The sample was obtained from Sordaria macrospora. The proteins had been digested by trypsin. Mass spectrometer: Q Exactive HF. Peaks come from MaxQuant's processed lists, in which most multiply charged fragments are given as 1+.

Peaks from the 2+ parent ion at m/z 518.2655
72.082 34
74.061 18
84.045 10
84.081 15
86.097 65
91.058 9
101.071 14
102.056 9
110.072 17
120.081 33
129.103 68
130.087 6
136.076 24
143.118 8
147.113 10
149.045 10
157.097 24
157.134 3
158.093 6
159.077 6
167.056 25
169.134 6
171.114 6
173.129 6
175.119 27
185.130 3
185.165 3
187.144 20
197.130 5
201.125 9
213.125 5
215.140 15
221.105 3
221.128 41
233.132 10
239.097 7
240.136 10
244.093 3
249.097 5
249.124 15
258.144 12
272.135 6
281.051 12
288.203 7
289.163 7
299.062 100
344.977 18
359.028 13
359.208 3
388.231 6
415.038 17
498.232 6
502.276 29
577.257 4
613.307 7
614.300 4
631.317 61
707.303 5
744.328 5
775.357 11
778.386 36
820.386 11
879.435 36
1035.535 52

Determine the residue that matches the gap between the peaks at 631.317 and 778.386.
The residue mass of phenylalanine (F) is 147.068, which matches the gap of 147.069.

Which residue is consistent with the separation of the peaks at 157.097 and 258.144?
The interval measures 101.047 and matches threonine (T), residue mass 101.048.

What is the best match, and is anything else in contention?
1) GVTFENVNR, probability 99%

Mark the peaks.
72.082 -> V immonium, 74.061 -> T immonium, 84.045 -> E-H2O immonium, 102.056 -> E immonium, 120.081 -> F immonium, 129.103 -> a2, 157.097 -> b2, 158.093 -> y1-NH3, 175.119 -> y1, 240.136 -> b3-H2O, 258.144 -> b3, 272.135 -> y2-NH3, 289.163 -> y2, 388.231 -> y3, 502.276 -> y4, 613.307 -> y5-H2O, 631.317 -> y5, 778.386 -> y6, 879.435 -> y7

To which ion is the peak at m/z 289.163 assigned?
That's y2 at m/z 289.163, in other words the last 2 residues (NR), charge 1+.

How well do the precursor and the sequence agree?
The deviation from the calculated m/z of 518.2645 is +1.9 ppm.

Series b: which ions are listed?
b2 and b3.

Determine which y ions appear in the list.
y1, y2, y3, y4, y5, y6 and y7.